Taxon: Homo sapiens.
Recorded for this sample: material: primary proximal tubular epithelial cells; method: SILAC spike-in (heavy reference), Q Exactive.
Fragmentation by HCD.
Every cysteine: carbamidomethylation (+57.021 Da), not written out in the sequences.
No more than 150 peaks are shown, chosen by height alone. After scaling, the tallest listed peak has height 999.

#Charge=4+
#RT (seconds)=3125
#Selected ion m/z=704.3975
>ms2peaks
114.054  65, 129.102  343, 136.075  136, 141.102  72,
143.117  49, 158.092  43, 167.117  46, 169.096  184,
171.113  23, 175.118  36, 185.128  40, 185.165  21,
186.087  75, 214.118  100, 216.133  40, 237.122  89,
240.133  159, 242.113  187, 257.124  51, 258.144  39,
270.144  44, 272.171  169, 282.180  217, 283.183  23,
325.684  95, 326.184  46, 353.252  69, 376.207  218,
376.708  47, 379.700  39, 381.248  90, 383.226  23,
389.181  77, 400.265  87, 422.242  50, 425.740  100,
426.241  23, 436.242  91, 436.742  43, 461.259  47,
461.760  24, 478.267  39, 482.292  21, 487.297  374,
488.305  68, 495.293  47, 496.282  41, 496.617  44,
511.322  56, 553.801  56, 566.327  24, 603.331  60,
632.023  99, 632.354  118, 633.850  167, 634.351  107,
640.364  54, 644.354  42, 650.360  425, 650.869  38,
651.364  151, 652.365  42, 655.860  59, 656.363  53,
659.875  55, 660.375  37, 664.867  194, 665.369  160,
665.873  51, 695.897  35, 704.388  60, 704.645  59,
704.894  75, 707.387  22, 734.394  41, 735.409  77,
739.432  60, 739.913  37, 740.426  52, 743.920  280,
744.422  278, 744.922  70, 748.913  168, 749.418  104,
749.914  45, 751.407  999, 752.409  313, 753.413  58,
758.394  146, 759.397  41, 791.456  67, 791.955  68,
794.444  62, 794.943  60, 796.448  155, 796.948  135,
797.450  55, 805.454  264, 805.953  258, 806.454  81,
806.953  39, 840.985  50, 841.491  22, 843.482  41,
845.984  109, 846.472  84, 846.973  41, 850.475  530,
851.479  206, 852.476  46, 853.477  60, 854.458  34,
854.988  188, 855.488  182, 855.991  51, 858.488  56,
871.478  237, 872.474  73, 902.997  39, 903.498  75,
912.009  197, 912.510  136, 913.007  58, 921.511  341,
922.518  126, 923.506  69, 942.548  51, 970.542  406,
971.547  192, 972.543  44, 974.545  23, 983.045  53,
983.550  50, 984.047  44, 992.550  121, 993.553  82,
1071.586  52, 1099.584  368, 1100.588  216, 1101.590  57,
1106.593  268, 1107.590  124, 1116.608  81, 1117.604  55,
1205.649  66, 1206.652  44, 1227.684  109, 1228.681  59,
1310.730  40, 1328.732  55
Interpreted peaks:
mz,ion
114.05,b1
136.08,Imm-Y
141.10,int PA-CO
143.12,int AV-CO
158.09,y1-NH3
169.10,int PA
171.11,int AV
175.12,y1
185.13,int AL
186.09,int NA
214.12,a2
216.13,int SK
240.13,int EK-H2O
242.11,b2
257.12,int NAA
258.14,int EK
270.14,int TPA
272.17,y2
282.18,int PAL
283.18,int PAL isotope
325.68,y5++
326.18,y5++ isotope
376.21,y6++
376.71,y6++ isotope
379.70,b6++
381.25,int PALV
383.23,int TPAL
389.18,b3
400.27,y3
425.74,y7++
426.24,y7++ isotope
436.24,b7++
436.74,b7++ isotope
461.26,y8++
461.76,y8++ isotope
487.30,y4
488.31,y4 isotope
495.29,int PALVN
496.28,y14+++
496.62,y14+++ isotope
553.80,y10++
566.33,int PALVNA
603.33,y11++
632.02,b17+++
632.35,b17+++ isotope
644.35,b5
650.36,y5
651.36,y5 isotope
652.37,y5 2nd isotope
655.86,b11-H2O++
656.36,b11-H2O++ isotope
659.88,y12++
660.38,y12++ isotope
664.87,b11++
665.37,b11++ isotope
665.87,b11++ 2nd isotope
735.41,y14-NH3++
739.91,b13-H2O++
743.92,y14++
744.42,y14++ isotope
744.92,y14++ 2nd isotope
748.91,b13++
749.42,b13++ isotope
749.91,b13++ 2nd isotope
751.41,y6
752.41,y6 isotope
753.41,y6 2nd isotope
758.39,b6
759.40,b6 isotope
794.44,y15++
794.94,y15++ isotope
796.45,b14-H2O++
796.95,b14-H2O++ isotope
797.45,b14-H2O++ 2nd isotope
805.45,b14++
805.95,b14++ isotope
806.45,b14++ 2nd isotope
806.95,b14++ 3rd isotope
843.48,a7
845.98,b15-H2O++
846.47,b15-NH3++
846.97,b15-NH3++ isotope
850.48,y7
851.48,y7 isotope
852.48,y7 2nd isotope
854.99,b15++
855.49,b15++ isotope
855.99,b15++ 2nd isotope
858.49,y16++
871.48,b7
872.47,b7 isotope
903.00,b16-H2O++
903.50,y8-H2O
912.01,b16++
912.51,b16++ isotope
913.01,b16++ 2nd isotope
921.51,y8
922.52,y8 isotope
942.55,a8
970.54,b8
971.55,b8 isotope
972.54,b8 2nd isotope
983.05,b18++
983.55,b18++ isotope
984.05,b18++ 2nd isotope
992.55,y9
993.55,y9 isotope
1071.59,a9
1099.58,b9
1100.59,b9 isotope
1101.59,b9 2nd isotope
1106.59,y10
1107.59,y10 isotope
1205.65,y11
1206.65,y11 isotope
1227.68,b10
1228.68,b10 isotope
1328.73,b11
Candidates:
1. [Acetyl]-AQFVRNLVEKTPALVNAAVTYSKPR, 0.99
Elemental formula: C127H208N36O36; Precursor error: +2.0 ppm; Protein: ATP synthase F(0) complex subunit g, mitochondrial (ATP5MG, O75964); Measured neutral mass: 2813.561 Da; Residues whose order the peaks leave open: V4-R5, P12-A13